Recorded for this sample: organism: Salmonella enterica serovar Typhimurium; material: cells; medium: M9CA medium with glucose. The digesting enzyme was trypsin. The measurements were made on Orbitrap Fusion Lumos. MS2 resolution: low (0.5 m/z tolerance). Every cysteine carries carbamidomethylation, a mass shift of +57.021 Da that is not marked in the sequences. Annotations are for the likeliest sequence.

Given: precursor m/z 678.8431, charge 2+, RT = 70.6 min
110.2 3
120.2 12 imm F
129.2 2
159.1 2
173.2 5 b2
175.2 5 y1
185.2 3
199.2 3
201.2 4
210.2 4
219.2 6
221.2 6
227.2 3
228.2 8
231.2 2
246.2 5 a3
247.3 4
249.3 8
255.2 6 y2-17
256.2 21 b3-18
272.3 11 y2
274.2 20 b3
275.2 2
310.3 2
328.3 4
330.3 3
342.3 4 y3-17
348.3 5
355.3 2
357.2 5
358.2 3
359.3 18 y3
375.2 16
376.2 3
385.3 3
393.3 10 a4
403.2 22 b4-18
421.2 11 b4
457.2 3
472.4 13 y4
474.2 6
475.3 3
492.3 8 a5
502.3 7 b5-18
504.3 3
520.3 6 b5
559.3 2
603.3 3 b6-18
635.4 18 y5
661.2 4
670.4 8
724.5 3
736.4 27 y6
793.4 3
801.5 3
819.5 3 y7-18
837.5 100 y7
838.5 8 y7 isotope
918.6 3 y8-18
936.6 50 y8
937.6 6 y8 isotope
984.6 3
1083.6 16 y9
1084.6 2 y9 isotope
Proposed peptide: N(+0.98)GTFVTTYLSPR (0.99)
PTMs: deamidation on N1 | Molecular formula: C61H93N15O20 | Calculated mass: 1355.6721 Da | Precursor error: -0.4 ppm | Explained intensity: 74% | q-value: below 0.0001 | Order taken from the database: N1-G2